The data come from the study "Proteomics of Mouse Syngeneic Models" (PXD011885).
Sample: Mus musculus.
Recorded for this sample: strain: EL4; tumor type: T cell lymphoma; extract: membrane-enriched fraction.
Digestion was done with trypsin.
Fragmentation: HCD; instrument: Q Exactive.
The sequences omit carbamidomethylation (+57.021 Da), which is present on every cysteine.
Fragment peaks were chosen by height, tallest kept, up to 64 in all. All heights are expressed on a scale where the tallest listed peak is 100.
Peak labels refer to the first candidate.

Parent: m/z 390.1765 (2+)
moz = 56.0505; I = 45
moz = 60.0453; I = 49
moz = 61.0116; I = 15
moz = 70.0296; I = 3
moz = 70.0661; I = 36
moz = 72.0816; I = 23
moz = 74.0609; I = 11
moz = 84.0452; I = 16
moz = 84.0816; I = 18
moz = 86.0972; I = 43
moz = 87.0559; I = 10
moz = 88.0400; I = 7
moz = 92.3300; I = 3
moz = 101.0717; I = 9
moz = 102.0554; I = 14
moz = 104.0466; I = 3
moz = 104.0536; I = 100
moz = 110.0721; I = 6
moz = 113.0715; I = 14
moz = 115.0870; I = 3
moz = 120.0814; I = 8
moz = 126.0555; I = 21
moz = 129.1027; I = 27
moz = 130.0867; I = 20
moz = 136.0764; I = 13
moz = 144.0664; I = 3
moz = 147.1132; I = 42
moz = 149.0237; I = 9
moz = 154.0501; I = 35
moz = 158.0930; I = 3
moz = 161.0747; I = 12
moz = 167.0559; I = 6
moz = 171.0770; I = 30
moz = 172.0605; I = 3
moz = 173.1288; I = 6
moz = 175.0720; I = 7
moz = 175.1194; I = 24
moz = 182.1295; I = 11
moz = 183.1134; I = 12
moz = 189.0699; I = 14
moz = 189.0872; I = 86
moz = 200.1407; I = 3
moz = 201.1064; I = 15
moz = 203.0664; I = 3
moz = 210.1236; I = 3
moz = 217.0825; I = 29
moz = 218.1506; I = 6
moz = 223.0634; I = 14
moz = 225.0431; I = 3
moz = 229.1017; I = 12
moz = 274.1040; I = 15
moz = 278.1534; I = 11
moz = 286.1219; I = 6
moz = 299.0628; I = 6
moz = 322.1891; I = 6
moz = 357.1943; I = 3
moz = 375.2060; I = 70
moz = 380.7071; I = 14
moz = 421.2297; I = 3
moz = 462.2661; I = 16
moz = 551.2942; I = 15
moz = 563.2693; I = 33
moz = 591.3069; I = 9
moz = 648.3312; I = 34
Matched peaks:
60.0453 → a1
70.0661 → imm. P
84.0452 → imm. E-H2O
84.0816 → imm. K-NH3
102.0554 → imm. E
104.0536 → imm. M
129.1027 → y1-H2O
130.0867 → y1-NH3
147.1132 → y1
161.0747 → internal GM-CO
189.0699 → internal GM
189.0872 → a2
201.1064 → internal MP-CO
217.0825 → b2
229.1017 → internal MP
274.1040 → b3
278.1534 → y2
286.1219 → internal GMP
357.1943 → y3-H2O
375.2060 → y3
563.2693 → y5
Ranked matches:
  SEGMPMK [0.98]
Mods: none
Monoisotopic mass: 778.3353 Da
Precursor error: +4.0 ppm
Intensity explained: 55%
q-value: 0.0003
Taxon: Mus musculus
Order taken from the database: S1-E2